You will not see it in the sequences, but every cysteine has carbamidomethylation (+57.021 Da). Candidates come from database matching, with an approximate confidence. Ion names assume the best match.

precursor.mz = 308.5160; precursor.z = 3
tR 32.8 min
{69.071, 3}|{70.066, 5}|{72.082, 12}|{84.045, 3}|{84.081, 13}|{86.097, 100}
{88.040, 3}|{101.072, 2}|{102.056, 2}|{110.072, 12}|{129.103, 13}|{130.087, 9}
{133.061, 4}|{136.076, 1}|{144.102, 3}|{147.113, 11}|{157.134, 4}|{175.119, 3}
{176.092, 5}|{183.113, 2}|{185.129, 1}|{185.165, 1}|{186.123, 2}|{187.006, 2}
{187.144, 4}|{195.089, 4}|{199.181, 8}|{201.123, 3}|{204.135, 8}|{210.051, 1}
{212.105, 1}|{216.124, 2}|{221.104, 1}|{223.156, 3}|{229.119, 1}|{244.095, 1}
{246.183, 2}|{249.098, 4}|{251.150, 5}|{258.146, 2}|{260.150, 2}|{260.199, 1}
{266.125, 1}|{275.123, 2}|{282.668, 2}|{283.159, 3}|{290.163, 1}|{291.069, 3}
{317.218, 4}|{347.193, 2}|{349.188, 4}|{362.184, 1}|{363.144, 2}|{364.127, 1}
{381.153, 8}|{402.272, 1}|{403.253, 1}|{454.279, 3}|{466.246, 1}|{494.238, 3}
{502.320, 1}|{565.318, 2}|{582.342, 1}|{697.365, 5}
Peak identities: y1 = 147.113, y2 = 204.135, y3 = 317.218, y4 = 454.279, y5 = 582.342, y6 = 697.365, y6^2+ = 349.188, y1-H2O = 129.103, y1-NH3 = 130.087, y2-H2O = 186.123, y5-NH3 = 565.318, y5-NH3^2+ = 283.159, a2 = 199.181, int ID-CO = 201.123, int HL-CO = 223.156, int ID = 229.119, int DQ = 244.095, int HL = 251.150, int QH = 266.125, int DQH = 381.153, int IDQH = 494.238, Q-NH3 immonium = 84.045, K-NH3 immonium = 84.081, L/I immonium = 86.097, D immonium = 88.040, Q immonium = 101.072, H immonium = 110.072
Candidate sequences:
1) LIDQHLGK [tentative, 50%]
2) LLDQHLGK [tentative, 50%]
Leucine and isoleucine cannot be told apart here.
Precursor neutral mass: 922.526 Da

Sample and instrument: The study's record names Caenorhabditis elegans and Homo sapiens. The study examines how metazoan cells clear proteins made by stop codon readthrough into the 3′UTR, involving the BAG6 chaperone complex and the ribosome collision sensor GCN1. Proteomics covers affinity pull-downs (GFP-Trap interactome and mRNA pull-down of a YFP reporter) from C. elegans and samples from human HEK293 cells. Enzyme used for proteolysis: trypsin. MS2 spectra: HCD, acquired on Q Exactive HF.